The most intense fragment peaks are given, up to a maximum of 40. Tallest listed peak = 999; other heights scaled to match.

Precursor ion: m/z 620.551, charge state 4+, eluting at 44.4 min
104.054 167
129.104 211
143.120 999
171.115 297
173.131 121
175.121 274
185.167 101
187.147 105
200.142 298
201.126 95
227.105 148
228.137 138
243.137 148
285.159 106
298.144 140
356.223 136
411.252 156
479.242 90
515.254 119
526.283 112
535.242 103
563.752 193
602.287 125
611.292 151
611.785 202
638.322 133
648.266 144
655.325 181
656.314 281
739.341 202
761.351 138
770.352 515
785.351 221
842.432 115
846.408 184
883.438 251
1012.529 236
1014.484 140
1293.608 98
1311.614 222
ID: AVDN[Ammonia-loss]ASIDGDKVPEAMIDEDVHR - outside chance
Measured neutral mass: 2478.175 Da
Ions assigned: M immonium at 104.054, a2+ at 143.120, b2+ at 171.115, internal SI-CO at 173.131, y1+ at 175.121, internal SI at 201.126, internal PE at 227.105, internal PEA at 298.144, y3+ at 411.252, y4+ at 526.283, y5+ at 655.325, y11++ at 656.314, y6+ at 770.352, b17-H2O++ at 846.408, y7+ at 883.438, y8+ at 1014.484, y11-H2O+ at 1293.608, y11+ at 1311.614

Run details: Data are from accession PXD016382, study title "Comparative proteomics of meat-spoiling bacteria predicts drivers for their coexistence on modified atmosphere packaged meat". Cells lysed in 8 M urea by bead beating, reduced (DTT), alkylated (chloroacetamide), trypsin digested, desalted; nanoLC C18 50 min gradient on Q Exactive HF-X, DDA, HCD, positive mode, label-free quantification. Proteins were digested with trypsin. Peptides were fragmented with HCD and the spectra were recorded on Q Exactive HF-X.